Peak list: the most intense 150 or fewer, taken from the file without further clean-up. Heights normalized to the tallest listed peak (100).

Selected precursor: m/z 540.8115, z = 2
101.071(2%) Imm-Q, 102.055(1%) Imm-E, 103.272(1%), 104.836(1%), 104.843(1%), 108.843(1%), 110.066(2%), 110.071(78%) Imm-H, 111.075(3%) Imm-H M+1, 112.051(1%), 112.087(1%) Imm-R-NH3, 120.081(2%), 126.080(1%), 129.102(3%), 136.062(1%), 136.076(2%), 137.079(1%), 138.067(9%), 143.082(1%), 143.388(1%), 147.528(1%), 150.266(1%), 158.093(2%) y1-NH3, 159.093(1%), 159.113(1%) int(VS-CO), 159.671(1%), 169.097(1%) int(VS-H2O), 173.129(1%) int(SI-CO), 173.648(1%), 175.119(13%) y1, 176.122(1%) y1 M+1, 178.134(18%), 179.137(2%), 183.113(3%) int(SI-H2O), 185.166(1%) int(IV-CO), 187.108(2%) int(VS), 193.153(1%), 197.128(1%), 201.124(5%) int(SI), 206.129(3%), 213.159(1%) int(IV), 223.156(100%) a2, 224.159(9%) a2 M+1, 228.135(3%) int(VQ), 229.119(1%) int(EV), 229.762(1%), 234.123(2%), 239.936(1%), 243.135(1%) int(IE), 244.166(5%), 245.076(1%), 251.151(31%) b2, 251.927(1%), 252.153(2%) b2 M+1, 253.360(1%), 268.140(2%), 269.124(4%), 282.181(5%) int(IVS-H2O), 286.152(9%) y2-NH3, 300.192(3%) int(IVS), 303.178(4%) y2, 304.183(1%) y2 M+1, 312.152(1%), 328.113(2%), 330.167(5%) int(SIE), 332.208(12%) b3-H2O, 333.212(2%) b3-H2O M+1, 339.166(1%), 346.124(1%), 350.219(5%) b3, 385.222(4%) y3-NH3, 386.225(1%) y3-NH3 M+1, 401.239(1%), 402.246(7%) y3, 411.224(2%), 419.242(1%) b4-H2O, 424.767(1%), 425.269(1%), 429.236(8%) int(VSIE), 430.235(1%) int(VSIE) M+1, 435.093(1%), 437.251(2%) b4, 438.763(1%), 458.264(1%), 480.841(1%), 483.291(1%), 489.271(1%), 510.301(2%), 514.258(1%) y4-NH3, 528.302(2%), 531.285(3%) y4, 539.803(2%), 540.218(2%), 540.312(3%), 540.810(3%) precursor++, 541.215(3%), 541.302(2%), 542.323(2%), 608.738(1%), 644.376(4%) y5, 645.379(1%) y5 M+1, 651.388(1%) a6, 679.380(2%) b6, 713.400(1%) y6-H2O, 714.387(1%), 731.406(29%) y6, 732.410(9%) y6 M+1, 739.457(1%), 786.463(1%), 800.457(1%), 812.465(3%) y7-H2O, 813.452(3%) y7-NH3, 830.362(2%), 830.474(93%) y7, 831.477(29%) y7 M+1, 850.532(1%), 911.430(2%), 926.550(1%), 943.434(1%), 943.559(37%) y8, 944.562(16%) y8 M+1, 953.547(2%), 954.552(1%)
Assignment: HIVSIEVQR - 0.99
Theoretical neutral mass: 1079.6087 Da | Error: -0.3 ppm | Backbone bonds with an ion: 8 of 8 | From protein: N-alpha-acetyltransferase 38, NatC auxiliary subunit (NAA38, Q9BRA0) | Position in protein: 108-116 | Taxon: Homo sapiens | Observed mass: 1079.608 Da | Residues the ladder does not order: none

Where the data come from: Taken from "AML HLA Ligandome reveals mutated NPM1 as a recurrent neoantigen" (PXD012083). The origin of the sample is Homo sapiens. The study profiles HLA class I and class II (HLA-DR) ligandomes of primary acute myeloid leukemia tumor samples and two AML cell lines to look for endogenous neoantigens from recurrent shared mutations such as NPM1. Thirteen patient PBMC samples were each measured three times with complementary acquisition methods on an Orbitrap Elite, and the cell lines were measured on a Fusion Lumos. Recorded for this sample: material: peripheral blood mononuclear cells; clinical group: acute myeloid leukemia; extract: HLA-bound peptides (immunoprecipitation). Which protease was used? None; the peptides were measured undigested. How were the ions fragmented? By HCD.